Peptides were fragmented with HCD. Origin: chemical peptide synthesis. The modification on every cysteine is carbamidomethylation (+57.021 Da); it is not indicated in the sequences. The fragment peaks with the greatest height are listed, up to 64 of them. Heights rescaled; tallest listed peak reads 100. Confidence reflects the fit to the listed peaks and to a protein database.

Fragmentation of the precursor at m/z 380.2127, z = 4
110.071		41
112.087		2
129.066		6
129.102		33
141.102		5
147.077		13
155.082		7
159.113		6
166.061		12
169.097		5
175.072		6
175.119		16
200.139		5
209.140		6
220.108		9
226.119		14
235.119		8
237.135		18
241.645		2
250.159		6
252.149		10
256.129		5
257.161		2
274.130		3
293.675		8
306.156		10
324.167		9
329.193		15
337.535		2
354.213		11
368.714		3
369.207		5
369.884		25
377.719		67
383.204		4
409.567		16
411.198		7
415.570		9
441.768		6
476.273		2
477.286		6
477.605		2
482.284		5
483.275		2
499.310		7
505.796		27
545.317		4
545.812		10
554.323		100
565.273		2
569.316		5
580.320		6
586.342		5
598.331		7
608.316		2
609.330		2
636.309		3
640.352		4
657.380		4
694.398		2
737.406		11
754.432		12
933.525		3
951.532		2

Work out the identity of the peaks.
175.119 y1 +R, 499.310 y4 +PAR, 250.159 y4++, 586.342 y5 +S, 293.675 y5++, 657.380 y6 +A, 329.193 y6++, 754.432 y7 +P, 377.719 y7++, 252.149 y7+++, 441.768 y8++ +K, 477.286 y9++ +A, 505.796 y10++ +G, 337.535 y10+++, 554.323 y11++ +P, 369.884 y11+++, 415.570 y12+++ +H, 477.605 y14+++ +SV, 175.072 b2 +SS, 411.198 b4 +VH, 565.273 b6 +PG, 636.309 b7 +A, 482.284 y4-NH3, 241.645 y4-NH3++, 569.316 y5-NH3, 640.352 y6-NH3, 737.406 y7-NH3, 368.714 y7-H2O++, 369.207 y7-NH3++, 545.317 y11-H2O++, 545.812 y11-NH3++, 256.129 b3-H2O, 147.077 a2, 383.204 a4, 608.316 a7, 129.066 internal GA, 141.102 internal PA-CO, 155.082 internal PG, 169.097 internal PA, 200.139 internal AK, 209.140 internal VH-CO, 226.119 internal PGA, 235.119 internal HP, 237.135 internal VH, 257.161 internal GAK, 306.156 internal SVH-H2O, 324.167 internal SVH, 354.213 internal PGAK, 580.320 internal PASPAR, 110.071 imm H, 112.087 imm R-NH3

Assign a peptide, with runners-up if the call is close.
1. SSVHPGAKPASPARR - 99%

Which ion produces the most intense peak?
m/z 554.323 is due to y11++, that is, the last 11 residues (PGAKPASPARR), charge 2+.

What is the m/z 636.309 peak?
Peak m/z 636.309 -> b7: the first 7 residues (SSVHPGA), charge 1+.